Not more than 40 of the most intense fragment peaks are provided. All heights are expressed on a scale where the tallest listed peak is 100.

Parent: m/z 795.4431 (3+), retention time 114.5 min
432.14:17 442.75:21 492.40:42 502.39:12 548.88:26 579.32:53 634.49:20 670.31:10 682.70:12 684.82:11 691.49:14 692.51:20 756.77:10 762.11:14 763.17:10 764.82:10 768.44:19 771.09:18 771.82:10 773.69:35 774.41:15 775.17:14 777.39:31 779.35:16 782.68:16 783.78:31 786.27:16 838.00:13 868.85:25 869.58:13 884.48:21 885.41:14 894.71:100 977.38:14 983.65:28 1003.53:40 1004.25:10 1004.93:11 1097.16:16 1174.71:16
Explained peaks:
mz,ion
432.14,y3
579.32,y4
692.51,y5
1003.53,y8
502.39,y8(2+)
1174.71,y10
884.48,b6
442.75,b6(2+)
983.65,b7
492.40,b7(2+)
548.88,b8(2+)
634.49,b10(2+)
691.49,b11(2+)
977.38,b16(2+)
838.00,b14-H2O(2+)
894.71,b15-H2O(2+)
885.41,b6 iso1
Top hit: [TMT6plex]-AENGK[Acetyl]LVINGNPITIFQER 99%
Mods: a TMT 6/10/11-plex tag on the N-terminus and acetylation on K5
Chemical formula: C103[13C]4H175N28[15N]O32
Calculated monoisotopic mass: 2383.3062 Da
Precursor mass error: +0.5 ppm
Matched intensity: 56%
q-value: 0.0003
Organism: Homo sapiens
Neutral mass: 2383.307 Da
Residues whose order the peaks leave open: A1-L6, P12-T14, Q17-R19

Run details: Species of origin: Homo sapiens. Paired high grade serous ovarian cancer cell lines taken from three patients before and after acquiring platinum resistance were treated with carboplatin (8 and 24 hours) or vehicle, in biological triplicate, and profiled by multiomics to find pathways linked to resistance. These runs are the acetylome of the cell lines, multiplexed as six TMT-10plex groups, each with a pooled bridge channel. Digestion: trypsin. The fragmentation method was CID, and the measurements were made on Orbitrap Fusion. The fragment scans are low resolution (about ±0.5 m/z).